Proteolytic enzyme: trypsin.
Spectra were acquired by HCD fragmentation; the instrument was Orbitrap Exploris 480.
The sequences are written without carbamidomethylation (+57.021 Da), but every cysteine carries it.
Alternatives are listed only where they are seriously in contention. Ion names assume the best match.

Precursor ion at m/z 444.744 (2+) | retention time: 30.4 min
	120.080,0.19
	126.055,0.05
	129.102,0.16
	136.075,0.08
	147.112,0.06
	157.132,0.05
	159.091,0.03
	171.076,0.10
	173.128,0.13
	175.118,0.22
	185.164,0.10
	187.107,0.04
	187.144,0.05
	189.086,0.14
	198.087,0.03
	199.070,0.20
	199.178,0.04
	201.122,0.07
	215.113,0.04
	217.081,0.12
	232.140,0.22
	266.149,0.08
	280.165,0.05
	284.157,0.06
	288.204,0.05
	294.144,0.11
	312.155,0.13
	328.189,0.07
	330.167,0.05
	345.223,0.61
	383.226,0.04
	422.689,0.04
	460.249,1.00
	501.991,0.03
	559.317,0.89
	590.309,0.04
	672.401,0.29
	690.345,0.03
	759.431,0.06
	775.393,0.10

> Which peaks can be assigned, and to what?
internal-SI-CO (173.128), y1 (175.118), a2 (189.086), b2-H2O (199.070), internal-SI (201.122), y2-NH3 (215.113), b2 (217.081), y2 (232.140), y5++ (280.165), b3-H2O (312.155), y6-NH3++ (328.189), b3 (330.167), y3 (345.223), y4 (460.249), y5 (559.317), y6 (672.401), y7 (759.431)

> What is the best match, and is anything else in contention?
{"ESIVDIGR": "secure, 99%"}